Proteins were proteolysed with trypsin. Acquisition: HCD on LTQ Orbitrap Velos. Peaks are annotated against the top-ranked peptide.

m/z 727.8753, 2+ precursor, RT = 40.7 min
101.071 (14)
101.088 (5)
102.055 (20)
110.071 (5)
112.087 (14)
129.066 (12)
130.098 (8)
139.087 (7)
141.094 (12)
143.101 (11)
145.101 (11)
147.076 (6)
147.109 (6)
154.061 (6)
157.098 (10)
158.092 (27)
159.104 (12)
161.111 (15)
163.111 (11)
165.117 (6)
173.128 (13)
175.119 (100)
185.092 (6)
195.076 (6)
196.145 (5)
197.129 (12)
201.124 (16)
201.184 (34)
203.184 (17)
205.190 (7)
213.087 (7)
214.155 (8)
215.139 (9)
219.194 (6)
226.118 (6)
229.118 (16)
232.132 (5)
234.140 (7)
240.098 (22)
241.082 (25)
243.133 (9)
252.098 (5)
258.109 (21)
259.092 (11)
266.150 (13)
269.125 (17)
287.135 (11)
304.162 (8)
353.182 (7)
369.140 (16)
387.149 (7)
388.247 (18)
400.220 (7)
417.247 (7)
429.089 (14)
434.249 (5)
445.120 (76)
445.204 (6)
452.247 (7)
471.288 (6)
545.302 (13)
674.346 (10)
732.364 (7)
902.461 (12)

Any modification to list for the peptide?
Yes, this peptide has an iTRAQ 8-plex tag on the N-terminus and oxidation on M1.

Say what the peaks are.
{"175.119": "y1 +R", "304.162": "y2 +E", "417.247": "y3 +L", "545.302": "y4 +Q", "674.346": "y5 +E", "902.461": "y7 +VE", "452.247": "b1 +[+304.2054]-M[+15.9949]", "158.092": "y1-NH3", "287.135": "y2-NH3", "400.220": "y3-NH3", "369.140": "EEQ-H2O internal", "387.149": "EEQ internal", "101.071": "Q immonium", "102.055": "E immonium", "112.087": "R-NH3 immonium"}

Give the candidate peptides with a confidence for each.
[+304.2054]-M[+15.9949]TVEEQLER, probability 0.99